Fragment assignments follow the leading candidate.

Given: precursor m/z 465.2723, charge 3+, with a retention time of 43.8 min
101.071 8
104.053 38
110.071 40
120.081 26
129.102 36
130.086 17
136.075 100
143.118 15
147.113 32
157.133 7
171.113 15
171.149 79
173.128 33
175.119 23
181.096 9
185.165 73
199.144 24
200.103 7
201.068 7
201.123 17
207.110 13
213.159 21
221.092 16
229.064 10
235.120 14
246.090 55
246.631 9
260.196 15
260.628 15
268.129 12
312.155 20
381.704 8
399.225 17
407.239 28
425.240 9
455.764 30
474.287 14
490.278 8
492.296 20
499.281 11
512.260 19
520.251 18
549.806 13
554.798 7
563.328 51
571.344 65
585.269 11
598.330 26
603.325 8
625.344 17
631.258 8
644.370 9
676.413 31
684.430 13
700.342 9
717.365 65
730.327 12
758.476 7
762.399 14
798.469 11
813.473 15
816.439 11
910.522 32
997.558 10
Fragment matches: 110.071 (Imm-H); 120.081 (Imm-F); 171.149 (a2); 175.119 (y1); 199.144 (b2); 399.225 (y11(3+)); 407.239 (y7(2+)); 455.764 (y8(2+)); 490.278 (y9-H2O(2+)); 492.296 (y4); 499.281 (y9(2+)); 520.251 (internal PTSPH); 549.806 (y10(2+)); 563.328 (y5); 598.330 (y11(2+)); 676.413 (y6); 813.473 (y7); 910.522 (y8); 997.558 (y9)
Top candidate: VVPTSPHIAGFLR
Confidence: very high, 99%
Precursor mass error: +5.2 ppm
Backbone bonds with an ion: 9 of 12
Measured neutral mass: 1392.795 Da

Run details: In terms of species, the sample is from Maribacter sp. MAR_2009_72. Experimental condition: strain: MAR_2009_72 (DSM 29384); material: cells; medium: HaHa_100V with 0.3 g/L casamino acids; treatment: galactose; dose: 2 g/L; time: harvest at OD600 0.25. Peptides were generated by digestion with trypsin. Spectra were recorded on Q Exactive HF using HCD fragmentation.